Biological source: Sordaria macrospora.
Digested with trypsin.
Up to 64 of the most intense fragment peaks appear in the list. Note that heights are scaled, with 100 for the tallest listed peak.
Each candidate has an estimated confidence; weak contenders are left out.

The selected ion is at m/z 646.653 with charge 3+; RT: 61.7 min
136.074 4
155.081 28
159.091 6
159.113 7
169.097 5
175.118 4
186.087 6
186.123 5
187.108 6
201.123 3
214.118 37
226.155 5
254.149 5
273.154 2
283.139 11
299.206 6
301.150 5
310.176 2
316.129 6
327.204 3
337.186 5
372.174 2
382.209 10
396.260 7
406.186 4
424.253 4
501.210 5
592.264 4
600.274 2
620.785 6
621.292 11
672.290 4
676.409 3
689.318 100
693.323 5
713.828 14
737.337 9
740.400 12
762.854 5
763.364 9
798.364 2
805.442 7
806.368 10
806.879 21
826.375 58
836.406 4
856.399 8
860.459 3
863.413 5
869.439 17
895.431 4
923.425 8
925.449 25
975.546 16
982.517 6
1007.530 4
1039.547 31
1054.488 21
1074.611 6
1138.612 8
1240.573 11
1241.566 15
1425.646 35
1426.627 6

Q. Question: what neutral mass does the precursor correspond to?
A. Neutral mass: 1936.937 Da; formula: (m/z − 1.00728) × 3.

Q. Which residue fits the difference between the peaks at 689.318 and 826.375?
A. The residue matching the gap of 137.057 is histidine (H), residue mass 137.059.

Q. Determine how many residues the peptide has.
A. Peptide length = 17 residues.

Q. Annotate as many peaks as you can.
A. y1+ = 175.118, y3+ = 406.186, y4+ = 592.264, y5+ = 689.318, y6+ = 826.375, y7+ = 925.449, y8+ = 1054.488, y9+ = 1240.573, y9++ = 620.785, y11+ = 1425.646, y12++ = 762.854, y13++ = 806.368, b3+ = 214.118, b4+ = 327.204, y5-NH3+ = 672.290, a3+ = 186.123, a4+ = 299.206, internal SV-CO = 159.113, internal SV-H2O = 169.097, internal GQ = 186.087, internal SV = 187.108, internal IS = 201.123, internal WE = 316.129, internal GQWE = 501.210, immonium W = 159.091, y9+ iso1 = 1241.566

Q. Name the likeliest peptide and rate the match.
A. GGVISVGQWEVHPWC(cam)AR
Estimated confidence: firm, 99%
Close rivals: none found